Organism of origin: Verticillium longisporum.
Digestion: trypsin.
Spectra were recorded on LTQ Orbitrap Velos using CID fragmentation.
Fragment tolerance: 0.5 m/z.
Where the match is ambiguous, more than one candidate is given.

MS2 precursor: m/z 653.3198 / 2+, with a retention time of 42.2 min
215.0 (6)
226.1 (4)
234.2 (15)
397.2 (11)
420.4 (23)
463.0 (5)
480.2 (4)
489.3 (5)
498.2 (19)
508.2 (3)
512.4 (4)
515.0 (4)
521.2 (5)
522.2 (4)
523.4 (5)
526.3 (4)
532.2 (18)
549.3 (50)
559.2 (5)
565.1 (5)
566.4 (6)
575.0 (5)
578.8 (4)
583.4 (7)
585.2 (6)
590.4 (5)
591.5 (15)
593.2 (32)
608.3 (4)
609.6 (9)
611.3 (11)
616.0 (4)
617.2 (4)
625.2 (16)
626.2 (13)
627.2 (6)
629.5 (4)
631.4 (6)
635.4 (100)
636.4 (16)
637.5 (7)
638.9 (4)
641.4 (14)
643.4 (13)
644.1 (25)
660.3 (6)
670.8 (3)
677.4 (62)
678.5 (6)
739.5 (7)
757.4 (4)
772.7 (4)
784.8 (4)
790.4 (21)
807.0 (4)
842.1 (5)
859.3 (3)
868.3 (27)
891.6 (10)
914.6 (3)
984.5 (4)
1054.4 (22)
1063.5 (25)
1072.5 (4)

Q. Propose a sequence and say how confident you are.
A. ELGDTLQEWSK
Confidence: 0.99

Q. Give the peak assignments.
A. 234.2 (y2) | 397.2 (b4-H2O) | 420.4 (y3) | 498.2 (b5-H2O) | 532.2 (y9++ or y4-NH3) | 549.3 (y4) | 611.3 (b6-H2O) | 629.5 (b6) | 660.3 (y5-NH3) | 677.4 (y5) | 678.5 (y5 M+1) | 739.5 (b7-H2O) | 757.4 (b7) | 790.4 (y6) | 868.3 (b8-H2O) | 891.6 (y7) | 1054.4 (b9-H2O) | 1063.5 (y9) | 1072.5 (b9)

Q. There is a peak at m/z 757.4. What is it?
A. m/z 757.4 is due to b7, that is, the first 7 residues (ELGDTLQ), charge 1+.

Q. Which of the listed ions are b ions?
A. b6, b7 and b9.